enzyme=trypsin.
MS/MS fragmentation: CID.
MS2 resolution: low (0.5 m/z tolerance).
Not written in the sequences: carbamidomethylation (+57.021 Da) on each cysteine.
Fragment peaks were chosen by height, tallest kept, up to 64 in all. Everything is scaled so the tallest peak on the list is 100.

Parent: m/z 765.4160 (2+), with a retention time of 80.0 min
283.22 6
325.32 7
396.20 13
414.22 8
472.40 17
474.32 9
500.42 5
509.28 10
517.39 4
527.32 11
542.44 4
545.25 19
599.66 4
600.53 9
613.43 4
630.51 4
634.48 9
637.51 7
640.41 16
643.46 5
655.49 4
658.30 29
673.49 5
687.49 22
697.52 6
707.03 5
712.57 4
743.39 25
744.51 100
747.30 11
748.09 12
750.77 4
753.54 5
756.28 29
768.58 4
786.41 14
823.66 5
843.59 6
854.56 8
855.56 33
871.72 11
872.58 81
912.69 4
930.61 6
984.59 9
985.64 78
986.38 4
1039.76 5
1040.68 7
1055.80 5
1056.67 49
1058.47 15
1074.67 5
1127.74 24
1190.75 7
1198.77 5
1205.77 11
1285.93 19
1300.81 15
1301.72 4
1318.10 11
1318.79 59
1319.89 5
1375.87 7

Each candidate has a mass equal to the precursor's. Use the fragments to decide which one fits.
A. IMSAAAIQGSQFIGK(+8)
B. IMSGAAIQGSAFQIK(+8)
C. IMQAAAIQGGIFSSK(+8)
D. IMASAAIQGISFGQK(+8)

Answer: A
b and y ions matched in the spectrum: 23 for A, 7 for B, 4 for C and 16 for D.

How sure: very high, 99%
Peak labels:
744.51,y7
872.58,y8
985.64,y9
1318.79,b13
1056.67,y10
855.56,y8-NH3
658.30,b7
756.28,p-H2O^2
1127.74,y11
687.49,y6
1285.93,y13
545.25,b6
472.40,y4
640.41,b7-H2O
1300.81,b13-H2O
1058.47,b11
786.41,b8
1205.77,b12
527.32,b6-H2O
474.32,b5
634.48,y13-H2O^2
600.53,y5
854.56,y8-H2O
1375.87,b14
325.32,y3
1040.68,b11-H2O
843.59,b9
930.61,b10
1198.77,y12
643.46,y13^2
1319.89,b13 M+1
517.39,a6
912.69,b10-H2O
630.51,a7
768.58,b8-H2O